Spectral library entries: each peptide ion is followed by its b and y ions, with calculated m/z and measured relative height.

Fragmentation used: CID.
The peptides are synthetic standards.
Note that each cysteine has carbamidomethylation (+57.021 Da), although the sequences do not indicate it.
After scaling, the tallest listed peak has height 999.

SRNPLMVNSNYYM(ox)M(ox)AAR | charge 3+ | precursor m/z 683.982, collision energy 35
228.122|17 b4++
244.140|34 b2
246.156|68 y2
317.193|68 y3
350.184|68 b6++
358.183|102 b3
387.667|102 y6++
399.718|169 b7++
455.236|68 b4
456.740|68 b8++
464.229|186 y4
469.199|186 y7++
500.256|152 b9++
526.220|220 y8++
557.277|169 b10++
568.320|322 b5
569.736|356 y9++
611.264|474 y5
626.758|237 y10++
638.809|999 b11++
676.292|999 y11++
699.361|271 b6
720.340|203 b12++
741.812|203 y12++
774.327|728 y6
793.858|186 b13++
798.429|254 b7
846.881|102 y14++
867.376|119 b14++
902.894|271 b15++
903.902|322 y15++
912.472|237 b8
937.391|288 y7
938.413|474 b16++
981.953|34 y16++
999.504|68 b9
1051.434|102 y8
1113.547|68 b10
1138.466|85 y9
1252.509|85 y10
1276.610|34 b11

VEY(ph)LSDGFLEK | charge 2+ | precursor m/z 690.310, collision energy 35
229.118|130 b2
276.155|60 y2
354.682|30 y6++
389.239|120 y3
472.148|539 b3
536.308|50 y4
576.255|30 y9++
585.232|220 b4
593.329|310 y5
640.776|210 y10++
672.264|460 b5
708.356|210 y6
787.291|130 b6
795.388|689 y7
844.312|20 b7
908.472|519 y8
991.381|80 b8
1104.465|70 b9
1151.502|999 y9
1233.508|80 b10
1280.545|40 y10

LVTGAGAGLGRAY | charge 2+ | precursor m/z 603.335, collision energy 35
182.081|40 y1
213.160|100 b2
253.118|110 y2
314.207|70 b3
354.195|30 y7++
371.229|30 b4
382.706|10 y8++
409.219|170 y3
418.225|90 y9++
442.266|190 b5
446.735|20 y10++
466.241|569 y4
477.280|400 b11++
497.259|999 y11++
499.287|240 b6
512.799|889 b12++
546.793|40 y12++
570.325|240 b7
579.325|140 y5
627.346|70 b8
636.346|729 y6
707.383|210 y7
740.430|260 b9
764.405|639 y8
797.452|100 b10
835.442|110 y9
892.464|280 y10
953.553|340 b11
993.511|559 y11
1024.590|120 b12

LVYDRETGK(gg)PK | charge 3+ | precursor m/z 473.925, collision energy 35
213.160|70 b2
522.775|20 y8++
604.307|999 y9++
653.841|60 y10++

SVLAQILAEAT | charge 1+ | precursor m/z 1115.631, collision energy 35
612.372|50 b6
725.456|70 b7
796.493|100 b8
925.535|440 b9
996.572|999 b10